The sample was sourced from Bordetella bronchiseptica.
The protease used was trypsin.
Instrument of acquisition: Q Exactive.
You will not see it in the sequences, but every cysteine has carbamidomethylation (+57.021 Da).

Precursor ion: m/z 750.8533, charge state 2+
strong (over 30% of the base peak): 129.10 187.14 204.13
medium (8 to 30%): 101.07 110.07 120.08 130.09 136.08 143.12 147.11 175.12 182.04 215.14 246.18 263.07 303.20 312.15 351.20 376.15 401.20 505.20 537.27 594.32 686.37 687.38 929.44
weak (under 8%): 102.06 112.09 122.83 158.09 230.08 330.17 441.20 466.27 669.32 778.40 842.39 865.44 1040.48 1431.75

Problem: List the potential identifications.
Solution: TLDNQSTM[+15.9949]GAYVGK [confident, 99%]

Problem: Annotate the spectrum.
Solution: 147.11 [y1], 204.13 [y2], 303.20 [y3], 466.27 [y4], 594.32 [y6], 929.44 [y9], 215.14 [b2], 330.17 [b3], 129.10 [y1-H2O], 130.09 [y1-NH3], 865.44 [y9-CH4SO], 1040.48 [y10-NH3], 312.15 [b3-H2O], 187.14 [a2], 230.08 [internal DN], 101.07 [immonium Q], 136.08 [immonium Y]

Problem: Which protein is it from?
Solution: Receptor family ligand-binding protein (L490_1548, A0ABR4R950), residues 354 to 367.

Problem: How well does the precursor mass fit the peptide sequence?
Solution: The theoretical m/z is 750.8536, which gives an error of -0.4 ppm.

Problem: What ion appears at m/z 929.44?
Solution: m/z 929.44 is assigned as y9, that is, the last 9 residues (STMGAYVGK), charge 1+.